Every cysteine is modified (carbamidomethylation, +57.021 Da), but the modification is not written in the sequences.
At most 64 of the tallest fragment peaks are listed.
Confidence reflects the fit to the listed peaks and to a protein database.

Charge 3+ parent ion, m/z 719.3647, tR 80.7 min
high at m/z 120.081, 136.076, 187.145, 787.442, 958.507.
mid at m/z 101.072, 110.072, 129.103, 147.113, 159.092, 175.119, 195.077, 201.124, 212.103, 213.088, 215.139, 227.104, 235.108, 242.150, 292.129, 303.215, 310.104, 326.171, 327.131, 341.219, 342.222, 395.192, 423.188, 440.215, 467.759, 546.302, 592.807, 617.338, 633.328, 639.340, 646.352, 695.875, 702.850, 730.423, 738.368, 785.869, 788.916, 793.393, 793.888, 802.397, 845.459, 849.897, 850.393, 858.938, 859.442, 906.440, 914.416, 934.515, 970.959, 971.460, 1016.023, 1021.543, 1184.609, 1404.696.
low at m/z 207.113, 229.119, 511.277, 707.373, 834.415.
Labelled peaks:
* 175.12 = y1
* 303.22 = y2
* 546.30 = y4
* 617.34 = y5
* 730.42 = y6
* 787.44 = y7
* 934.52 = y8
* 467.76 = y8++
* 1021.54 = y9
* 511.28 = y9++
* 1184.61 = y10
* 592.81 = y10++
* 1404.70 = y12
* 702.85 = y12++
* 738.37 = y13++
* 802.40 = y14++
* 858.94 = y15++
* 212.10 = b2
* 327.13 = b3
* 440.22 = b4
* 793.39 = y14-H2O++
* 793.89 = y14-NH3++
* 195.08 = b2-NH3
* 310.10 = b3-NH3
* 423.19 = b4-NH3
* 201.12 = int DL-CO
* 207.11 = int SF-CO
* 213.09 = int PD
* 229.12 = int DL
* 235.11 = int SF
* 242.15 = int IQ
* 292.13 = int AGY
* 326.17 = int PDL
* 101.07 = Imm-Q
* 120.08 = Imm-F
* 136.08 = Imm-Y
* 859.44 = y15++ isotope
Candidate peptides:
#1 NPDLIQAGYYSFGLANEKR, 0.99
Modified residues: none
Elemental formula: C97H146N26O30
Monoisotopic mass: 2155.0698 Da
Intensity explained: 57%
Protein: NACHT, LRR and PYD domains-containing protein 2 (NLRP2, Q9NX02)
Location: 547-565

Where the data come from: Sample species: Homo sapiens. Experimental condition: material: bladder tissue; method: LC-MS/MS, Q Exactive HF. Digestion: trypsin. Dissociation method: HCD.